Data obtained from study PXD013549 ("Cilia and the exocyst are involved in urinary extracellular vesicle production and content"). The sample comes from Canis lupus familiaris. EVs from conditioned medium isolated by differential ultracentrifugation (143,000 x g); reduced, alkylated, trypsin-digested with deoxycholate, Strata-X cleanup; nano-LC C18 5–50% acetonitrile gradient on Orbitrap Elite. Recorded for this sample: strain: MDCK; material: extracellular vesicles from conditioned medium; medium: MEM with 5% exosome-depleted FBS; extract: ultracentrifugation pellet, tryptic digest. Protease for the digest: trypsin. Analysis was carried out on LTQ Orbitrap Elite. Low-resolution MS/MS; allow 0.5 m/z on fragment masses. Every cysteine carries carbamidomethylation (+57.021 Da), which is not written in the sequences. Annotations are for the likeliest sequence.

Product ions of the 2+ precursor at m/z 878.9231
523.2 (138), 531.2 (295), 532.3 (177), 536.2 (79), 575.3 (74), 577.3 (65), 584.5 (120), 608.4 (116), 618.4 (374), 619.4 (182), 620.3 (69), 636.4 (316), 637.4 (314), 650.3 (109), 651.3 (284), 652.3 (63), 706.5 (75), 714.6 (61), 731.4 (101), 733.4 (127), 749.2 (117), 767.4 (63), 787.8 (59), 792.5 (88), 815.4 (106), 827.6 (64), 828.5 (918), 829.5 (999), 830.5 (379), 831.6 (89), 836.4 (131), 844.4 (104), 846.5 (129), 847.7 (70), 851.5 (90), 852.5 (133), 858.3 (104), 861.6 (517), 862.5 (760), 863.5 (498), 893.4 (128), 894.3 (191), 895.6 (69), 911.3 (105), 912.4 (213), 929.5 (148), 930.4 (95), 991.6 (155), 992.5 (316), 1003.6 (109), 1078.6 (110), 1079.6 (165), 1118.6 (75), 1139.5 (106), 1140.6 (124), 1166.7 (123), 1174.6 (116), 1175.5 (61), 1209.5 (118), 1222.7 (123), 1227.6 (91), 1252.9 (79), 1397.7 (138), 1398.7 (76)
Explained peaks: y8+ 828.5, y6+ 618.4, y5+ 531.2, a8+ 651.3, y6+ iso1 619.4, y9+ 991.6, b10+ 929.5, y10+ 1078.6, b12+ 1139.5, y7+ 731.4, b10+ iso1 930.4, b7-NH3+ 575.3
Putative peptide: SSSVGSSSSYPISPATSR
Assignment confidence: fairly confident, 90%
Alternative assignments: nothing close
Modifications: none; Elemental formula: C72H117N21O30; Calculated monoisotopic mass: 1755.8275 Da; Mass error: +2.3 ppm; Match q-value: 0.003; Protein match: Plectin (PLEC, A0A8P0N4L2); Position in protein: 4403-4420; Organism: Canis lupus; Residues whose order the peaks leave open: S1-S8, P14-R18